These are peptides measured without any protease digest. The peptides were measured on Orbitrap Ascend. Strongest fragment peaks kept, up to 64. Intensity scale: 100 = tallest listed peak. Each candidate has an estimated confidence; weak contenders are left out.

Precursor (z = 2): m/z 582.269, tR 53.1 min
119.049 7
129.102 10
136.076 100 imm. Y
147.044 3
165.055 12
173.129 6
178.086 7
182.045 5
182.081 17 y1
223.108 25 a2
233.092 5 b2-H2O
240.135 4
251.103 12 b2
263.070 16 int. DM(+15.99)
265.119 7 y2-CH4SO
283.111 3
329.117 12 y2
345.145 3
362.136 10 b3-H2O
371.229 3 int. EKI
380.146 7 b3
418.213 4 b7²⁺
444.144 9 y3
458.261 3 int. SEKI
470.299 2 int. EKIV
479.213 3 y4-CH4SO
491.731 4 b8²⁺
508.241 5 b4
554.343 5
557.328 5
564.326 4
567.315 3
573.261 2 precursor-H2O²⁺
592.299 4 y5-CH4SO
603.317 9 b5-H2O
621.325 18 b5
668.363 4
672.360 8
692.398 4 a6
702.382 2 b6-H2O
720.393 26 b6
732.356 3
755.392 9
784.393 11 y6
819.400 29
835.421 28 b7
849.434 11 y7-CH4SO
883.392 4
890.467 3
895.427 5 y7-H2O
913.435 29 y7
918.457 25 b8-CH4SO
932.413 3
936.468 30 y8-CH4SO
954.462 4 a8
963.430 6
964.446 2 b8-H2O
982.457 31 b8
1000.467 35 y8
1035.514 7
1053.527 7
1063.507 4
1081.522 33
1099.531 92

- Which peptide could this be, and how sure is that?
  - YSEKIVDM(+15.99)Y - confident, 99%

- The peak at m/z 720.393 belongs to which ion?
  The ion at m/z 720.393 is b6, corresponding to the first 6 residues (YSEKIV), charge 1+.

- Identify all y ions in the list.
  y1, y2, y3, y6, y7 and y8.

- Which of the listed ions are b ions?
  b2, b3, b4, b5, b6, b7 and b8.